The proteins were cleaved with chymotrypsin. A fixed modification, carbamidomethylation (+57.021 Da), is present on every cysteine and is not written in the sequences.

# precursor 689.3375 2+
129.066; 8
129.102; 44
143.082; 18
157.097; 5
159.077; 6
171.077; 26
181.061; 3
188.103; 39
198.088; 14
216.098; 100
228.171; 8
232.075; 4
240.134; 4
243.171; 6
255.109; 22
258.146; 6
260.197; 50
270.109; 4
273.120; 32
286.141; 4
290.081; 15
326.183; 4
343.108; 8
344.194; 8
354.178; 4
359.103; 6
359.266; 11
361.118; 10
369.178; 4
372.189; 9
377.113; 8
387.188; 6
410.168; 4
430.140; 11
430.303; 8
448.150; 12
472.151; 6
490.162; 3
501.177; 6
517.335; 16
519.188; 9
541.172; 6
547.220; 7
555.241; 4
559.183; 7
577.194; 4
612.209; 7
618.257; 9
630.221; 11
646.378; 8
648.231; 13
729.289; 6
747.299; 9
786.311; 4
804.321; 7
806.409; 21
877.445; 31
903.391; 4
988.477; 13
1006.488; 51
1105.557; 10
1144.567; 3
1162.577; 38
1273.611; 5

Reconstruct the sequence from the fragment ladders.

The precursor appears at m/z 689.3375 with charge 2+; its neutral mass is 1376.660 Da.

y ladder as read from the C-terminus, with water plus a proton (19.018) as the base:
y2 260.197: +241.179 = a mass that would fit K + L/I
y3 359.266: +99.069 = V
y4 430.303: +71.037 = A
y5 517.335: +87.032 = S
y6 646.378: +129.043 = E
y7 806.409: +160.031 = C(+57.02)
y8 877.445: +71.036 = A
y9 1006.488: +129.043 = E
y10 1105.557: +99.069 = V
y11 1162.577: +57.020 = G
End of the y ladder to MH+: 215.09 = a mass that would fit N + T, or Q + S

The b series goes from the N-terminus, and its starting value is a proton (1.007):
b2 216.098: +215.091 = a mass that would fit N + T, or Q + S
b3 273.120: +57.022 = G
b4 372.189: +99.069 = V

So far the sequence reads [215.091]GVEACESAV[241.179], with masses in place of the unread parts.

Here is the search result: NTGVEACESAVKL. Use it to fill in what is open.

- NT: calculated 215.091, observed 215.091
- KL: calculated 241.179, observed 241.179
Its calculated mass is 1376.661 Da, and the precursor gives 1376.660.

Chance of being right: 99%
Identified fragments: 216.098 [b2] | 1006.488 [y9] | 260.197 [y2] | 129.102 [int(GV-CO)] | 188.103 [a2] | 1162.577 [y11] | 273.120 [b3] | 877.445 [y8] | 255.109 [b3-H2O] | 806.409 [y7] | 517.335 [y5] | 290.081 [int(CE)] | 198.088 [b2-H2O] | 988.477 [y9-H2O] | 448.150 [int(ACES)] | 359.266 [y3] | 361.118 [int(EAC)] | 1105.557 [y10] | 372.189 [b4] | 343.108 [int(EAC-H2O)] | 228.171 [int(VK)] | 646.378 [y6] | 344.194 [a4] | 377.113 [int(CES)] | 430.303 [y4] | 243.171 [y2-NH3] | 359.103 [int(CES-H2O)] | 258.146 [int(TGV)] | 159.077 [int(TG)] | 387.188 [int(TGVE)] | 157.097 [int(GV)] | 232.075 [int(AC)] | 240.134 [int(TGV-H2O)] | 354.178 [b4-H2O] | 286.141 [int(GVE)] | 555.241 [b6-NH3] | 490.162 [int(EACE)] | 1144.567 [y11-H2O]